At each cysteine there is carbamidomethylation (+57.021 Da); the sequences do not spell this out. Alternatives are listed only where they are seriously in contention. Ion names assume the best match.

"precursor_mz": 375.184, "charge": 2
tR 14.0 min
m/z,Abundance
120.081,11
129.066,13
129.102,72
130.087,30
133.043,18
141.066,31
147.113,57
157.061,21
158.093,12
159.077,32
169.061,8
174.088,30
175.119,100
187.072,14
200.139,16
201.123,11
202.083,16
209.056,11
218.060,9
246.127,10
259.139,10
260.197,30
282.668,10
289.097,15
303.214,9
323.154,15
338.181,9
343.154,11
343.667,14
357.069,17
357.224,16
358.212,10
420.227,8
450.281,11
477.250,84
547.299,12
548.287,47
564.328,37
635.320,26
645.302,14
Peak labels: y1 147.113; y2 260.197; y3 420.227; y4 477.250; y5 548.287; y6 635.320; b2 202.083; y1-H2O 129.102; y1-NH3 130.087; a2 174.088; internal AGC 289.097; immonium C(cam) 133.043
Candidate: NSAGCLK - 99%
Chemical formula: C29H52N10O11S
Cleavages seen: 6 of 6
Taxon: Dicentrarchus labrax
Residues whose order the peaks leave open: none

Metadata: Material from Dicentrarchus labrax was analysed. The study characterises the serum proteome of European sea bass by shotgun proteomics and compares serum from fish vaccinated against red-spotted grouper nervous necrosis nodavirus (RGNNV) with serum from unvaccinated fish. Sample conditions: material: blood serum. The protein sample was treated with trypsin for digestion. The instrument was Orbitrap Exploris 480.